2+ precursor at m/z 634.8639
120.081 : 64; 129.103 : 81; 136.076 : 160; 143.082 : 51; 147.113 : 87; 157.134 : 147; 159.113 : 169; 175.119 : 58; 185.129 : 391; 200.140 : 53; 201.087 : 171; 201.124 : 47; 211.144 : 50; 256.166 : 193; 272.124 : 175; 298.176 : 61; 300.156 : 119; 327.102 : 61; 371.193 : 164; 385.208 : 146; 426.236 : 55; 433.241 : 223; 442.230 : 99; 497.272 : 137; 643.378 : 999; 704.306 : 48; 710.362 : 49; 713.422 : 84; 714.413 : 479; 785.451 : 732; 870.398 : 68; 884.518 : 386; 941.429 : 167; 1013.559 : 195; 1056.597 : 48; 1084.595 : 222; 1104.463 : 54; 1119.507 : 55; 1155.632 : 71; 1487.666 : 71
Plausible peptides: {"IAAEVAAPLSQAK": "99%"}
Modified residues: none | Formula: C56H97N15O18 | Explained intensity: 81% | From protein: Band 7 domain-containing protein (g.32683, A0A1B6G9M7) | Neutral mass: 1267.713 Da
Fragment annotation: {"y1-H2O": 129.103, "internal-AA": 143.082, "y1": 147.113, "a2": 157.134, "b2": 185.129, "y2-H2O": 200.140, "internal-AE": 201.087, "y2-NH3": 201.124, "internal-PL": 211.144, "b3": 256.166, "internal-AAE": 272.124, "internal-PLS": 298.176, "internal-AEV": 300.156, "internal-AAEV": 371.193, "b4": 385.208, "internal-PLSQ": 426.236, "y4": 433.241, "internal-PLSQA": 497.272, "y6": 643.378, "y7": 714.413, "y8": 785.451, "y9": 884.518, "y10": 1013.559, "y11": 1084.595, "y12": 1155.632}

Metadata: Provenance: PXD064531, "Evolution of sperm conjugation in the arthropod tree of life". Sample conditions: organism: Cuerna striata; material: spermatostyles (pooled from several males); extract: SDS-PAGE gel slice, in-gel tryptic digest; fraction: gel slice 2. Cleaved with trypsin. Acquisition was done on Orbitrap Fusion Lumos.